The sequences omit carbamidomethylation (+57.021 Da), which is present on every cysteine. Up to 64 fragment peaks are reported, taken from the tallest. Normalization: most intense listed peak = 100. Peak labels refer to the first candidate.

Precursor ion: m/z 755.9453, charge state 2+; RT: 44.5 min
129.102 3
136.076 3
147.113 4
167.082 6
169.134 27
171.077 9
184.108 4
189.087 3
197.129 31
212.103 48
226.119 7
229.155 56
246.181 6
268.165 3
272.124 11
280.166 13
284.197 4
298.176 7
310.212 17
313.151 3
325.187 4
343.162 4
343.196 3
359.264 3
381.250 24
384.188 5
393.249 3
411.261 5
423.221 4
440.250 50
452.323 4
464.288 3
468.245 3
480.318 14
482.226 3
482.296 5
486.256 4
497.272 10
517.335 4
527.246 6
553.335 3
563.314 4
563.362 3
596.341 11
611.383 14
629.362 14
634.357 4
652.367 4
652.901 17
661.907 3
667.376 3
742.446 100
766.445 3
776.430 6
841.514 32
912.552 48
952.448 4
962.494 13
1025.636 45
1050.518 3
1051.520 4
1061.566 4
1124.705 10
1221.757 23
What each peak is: 147.113: y1+, 246.181: y2+, 359.264: y3+, 517.335: y5+, 742.446: y7+, 841.514: y8+, 912.552: y9+, 1025.636: y10+, 1124.705: y11+, 1221.757: y12+, 611.383: y12++, 661.907: y13++, 189.087: b2+, 486.256: b5+, 129.102: y1-H2O+, 229.155: y2-NH3+, 652.901: y13-H2O++, 171.077: b2-H2O+, 272.124: b3-H2O+, 468.245: b5-H2O+, 652.367: b7-H2O+, 169.134: internal PV-CO, 197.129: internal PV, 226.119: internal PQ, 268.165: internal AVP, 280.166: internal TPV-H2O, 284.197: internal VLA, 298.176: internal TPV, 310.212: internal PVL, 313.151: internal PQS, 325.187: internal VPQ, 381.250: internal PVLA, 384.188: internal PQSA, 411.261: internal TPVL, 480.318: internal PVLAV, 497.272: internal PQSAI, 596.341: internal PQSAIV
Candidates: {"TSTPVLAVPQSAIVK": "99%"}
Modified residues: none; Formula: C68H119N17O21; Calculated monoisotopic mass: 1509.8766 Da; Error: -0.4 ppm; Intensity explained: 73%; Cleavages seen: 11 of 14; Species: Synechocystis sp.; Order not fixed by the main ion series: T1-S2, P9-Q10, S11-A12

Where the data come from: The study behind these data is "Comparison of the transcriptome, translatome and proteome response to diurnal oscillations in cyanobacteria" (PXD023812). Origin (species): Synechocystis sp. PCC 6803 substr. GT-I. Conditions of this sample: strain: PCC 6803 substrain GT-I; material: cells; medium: BG-11; setting: turbidostat photobioreactor, artificial day-night light regime, 7% CO2. Enzymatic digestion was performed using trypsin. Instrument = Q Exactive HF; fragmentation = HCD.